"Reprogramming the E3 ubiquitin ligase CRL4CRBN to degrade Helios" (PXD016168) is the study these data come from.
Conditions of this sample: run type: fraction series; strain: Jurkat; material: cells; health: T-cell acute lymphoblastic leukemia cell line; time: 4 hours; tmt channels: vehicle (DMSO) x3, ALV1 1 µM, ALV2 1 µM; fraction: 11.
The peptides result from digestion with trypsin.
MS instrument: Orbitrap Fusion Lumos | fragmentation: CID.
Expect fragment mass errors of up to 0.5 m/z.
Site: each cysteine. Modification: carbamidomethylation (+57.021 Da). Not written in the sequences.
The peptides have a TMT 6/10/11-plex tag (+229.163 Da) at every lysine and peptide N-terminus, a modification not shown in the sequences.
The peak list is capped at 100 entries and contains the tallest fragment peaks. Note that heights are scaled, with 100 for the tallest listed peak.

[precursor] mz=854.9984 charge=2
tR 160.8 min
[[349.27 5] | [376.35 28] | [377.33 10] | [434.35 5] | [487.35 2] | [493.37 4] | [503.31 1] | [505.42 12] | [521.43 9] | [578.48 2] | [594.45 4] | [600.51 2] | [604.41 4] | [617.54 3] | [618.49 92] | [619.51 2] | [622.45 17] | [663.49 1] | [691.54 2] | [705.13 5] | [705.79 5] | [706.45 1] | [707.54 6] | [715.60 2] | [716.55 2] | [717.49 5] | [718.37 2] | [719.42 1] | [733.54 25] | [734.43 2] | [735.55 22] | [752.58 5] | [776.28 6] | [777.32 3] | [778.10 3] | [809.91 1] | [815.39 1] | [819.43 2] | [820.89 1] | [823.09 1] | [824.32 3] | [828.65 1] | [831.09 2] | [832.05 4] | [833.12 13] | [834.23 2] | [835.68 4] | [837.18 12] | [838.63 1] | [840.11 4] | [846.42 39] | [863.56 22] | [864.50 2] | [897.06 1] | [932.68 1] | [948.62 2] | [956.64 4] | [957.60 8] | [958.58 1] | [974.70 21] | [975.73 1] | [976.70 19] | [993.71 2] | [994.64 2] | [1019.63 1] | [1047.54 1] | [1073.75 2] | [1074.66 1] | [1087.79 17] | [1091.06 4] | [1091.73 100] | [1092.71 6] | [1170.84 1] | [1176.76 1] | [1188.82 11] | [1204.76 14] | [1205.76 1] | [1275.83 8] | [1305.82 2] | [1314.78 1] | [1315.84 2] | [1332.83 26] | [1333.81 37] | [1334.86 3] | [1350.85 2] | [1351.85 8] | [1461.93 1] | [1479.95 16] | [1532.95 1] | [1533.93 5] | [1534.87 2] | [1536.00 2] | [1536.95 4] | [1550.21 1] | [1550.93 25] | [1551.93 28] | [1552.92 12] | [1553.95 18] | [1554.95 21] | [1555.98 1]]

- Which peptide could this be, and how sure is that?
  FGSTLQLDLEK
Chance of being right: 99%

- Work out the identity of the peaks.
  349.27: a1+ | 376.35: y1+ | 377.33: b1+ | 434.35: b2+ | 493.37: a3+ | 505.42: y2+ | 521.43: b3+ | 594.45: a4+ | 604.41: b4-H2O+ | 618.49: y3+ | 619.51: y3+ 13C | 622.45: b4+ | 707.54: a5+ | 715.60: y4-H2O+ | 716.55: y4-NH3+ | 717.49: b5-H2O+ | 718.37: b5-H2O+ 13C | 733.54: y4+ | 734.43: y4+ 13C | 735.55: b5+ | 846.42: precursor-H2O++ | 863.56: b6+ | 864.50: b6+ 13C | 948.62: a7+ | 956.64: y6-H2O+ | 957.60: y6-NH3+ | 974.70: y6+ | 975.73: y6+ 13C | 976.70: b7+ | 1073.75: b8-H2O+ | 1087.79: y7+ | 1091.73: b8+ | 1092.71: b8+ 13C | 1188.82: y8+ | 1204.76: b9+ | 1205.76: b9+ 13C | 1275.83: y9+ | 1305.82: a10+ | 1332.83: y10+ | 1333.81: b10+ | 1334.86: b10+ 13C

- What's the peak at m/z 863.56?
  Ion: b6+. m/z: 863.56. Corresponds to the first 6 residues (FGSTLQ), charge 1+.

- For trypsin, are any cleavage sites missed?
  It has none.